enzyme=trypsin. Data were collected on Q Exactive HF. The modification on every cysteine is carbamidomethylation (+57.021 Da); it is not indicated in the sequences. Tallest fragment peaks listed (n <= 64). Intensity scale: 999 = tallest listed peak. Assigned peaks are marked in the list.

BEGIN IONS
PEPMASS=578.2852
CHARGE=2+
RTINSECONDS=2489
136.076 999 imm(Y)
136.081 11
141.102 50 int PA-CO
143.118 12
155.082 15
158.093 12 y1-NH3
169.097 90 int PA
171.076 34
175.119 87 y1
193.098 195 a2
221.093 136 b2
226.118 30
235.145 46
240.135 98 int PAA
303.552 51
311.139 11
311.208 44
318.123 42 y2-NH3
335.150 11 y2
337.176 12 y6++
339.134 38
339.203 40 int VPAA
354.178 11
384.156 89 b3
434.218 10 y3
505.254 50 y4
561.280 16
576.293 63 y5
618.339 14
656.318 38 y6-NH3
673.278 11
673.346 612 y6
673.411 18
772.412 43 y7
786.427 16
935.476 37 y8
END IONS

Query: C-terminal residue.
Arginine, i.e. R.

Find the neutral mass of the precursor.
1154.556 Da, calculated as (m/z − 1.00728) × 2.

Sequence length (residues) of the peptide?
10 residues long.

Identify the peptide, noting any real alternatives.
GYYVPAAVCR
Conf.: 99%

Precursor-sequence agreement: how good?
Calculated m/z: 578.2844; error: +1.4 ppm.